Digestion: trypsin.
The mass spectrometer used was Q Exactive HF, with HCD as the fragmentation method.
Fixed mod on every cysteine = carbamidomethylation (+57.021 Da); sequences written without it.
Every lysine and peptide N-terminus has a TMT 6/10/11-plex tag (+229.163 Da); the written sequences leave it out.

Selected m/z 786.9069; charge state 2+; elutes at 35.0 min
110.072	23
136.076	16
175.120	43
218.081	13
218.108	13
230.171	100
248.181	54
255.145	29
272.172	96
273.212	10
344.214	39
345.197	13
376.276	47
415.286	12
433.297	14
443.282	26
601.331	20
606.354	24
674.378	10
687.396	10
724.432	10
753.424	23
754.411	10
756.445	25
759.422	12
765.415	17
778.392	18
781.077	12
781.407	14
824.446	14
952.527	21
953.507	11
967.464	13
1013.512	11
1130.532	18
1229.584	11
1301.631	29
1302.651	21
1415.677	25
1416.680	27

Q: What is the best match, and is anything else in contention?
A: NVYFAQYGEPR
Probability correct: 0.99

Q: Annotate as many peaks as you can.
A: 136.076 [Y immonium], 175.120 [y1], 230.171 [whole tag], 255.145 [y2-17], 272.172 [y2], 344.214 [b1], 415.286 [a2], 443.282 [b2], 606.354 [b3], 753.424 [b4], 778.392 [precursor-17^2], 824.446 [b5], 952.527 [b6], 967.464 [y8], 1130.532 [y9], 1229.584 [y10], 1301.631 [b9]

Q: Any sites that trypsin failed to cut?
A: No missed sites.

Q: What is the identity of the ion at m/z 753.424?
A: The ion at m/z 753.424 is b4, corresponding to the first 4 residues (NVYF), charge 1+.

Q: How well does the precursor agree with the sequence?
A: The calculated m/z equals 786.9040; accordingly, the error equals +3.6 ppm.